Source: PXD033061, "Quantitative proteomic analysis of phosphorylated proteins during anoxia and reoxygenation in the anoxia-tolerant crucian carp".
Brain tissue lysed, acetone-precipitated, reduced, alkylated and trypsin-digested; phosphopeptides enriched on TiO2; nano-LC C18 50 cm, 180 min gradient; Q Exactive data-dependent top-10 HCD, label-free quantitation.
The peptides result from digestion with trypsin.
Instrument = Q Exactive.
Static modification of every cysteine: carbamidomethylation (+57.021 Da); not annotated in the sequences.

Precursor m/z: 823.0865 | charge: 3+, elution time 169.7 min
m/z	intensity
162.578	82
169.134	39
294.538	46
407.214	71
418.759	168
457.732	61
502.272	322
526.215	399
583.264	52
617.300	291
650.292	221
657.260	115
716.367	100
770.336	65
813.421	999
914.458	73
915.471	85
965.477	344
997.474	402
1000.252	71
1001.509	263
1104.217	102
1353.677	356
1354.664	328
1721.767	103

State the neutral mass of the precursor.
2466.238 Da. Working: subtract the proton mass 1.00728 from the m/z, then multiply by 3.

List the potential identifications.
* [Gln->pyro-Glu]-QALDDMLNILKDISTPVDVNNR (confidence 99%)

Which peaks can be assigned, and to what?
[(407.21, "y7^2"), (457.73, "y8^2"), (502.27, "y4"), (526.22, "b5"), (617.30, "y5"), (657.26, "b6"), (716.37, "y6"), (770.34, "b7"), (813.42, "y7"), (914.46, "y8"), (997.47, "b9"), (1001.51, "y9"), (1353.68, "b12")]

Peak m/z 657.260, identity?
m/z 657.260 is identified as b6, representing the first 6 residues (QALDDM), charge 1+.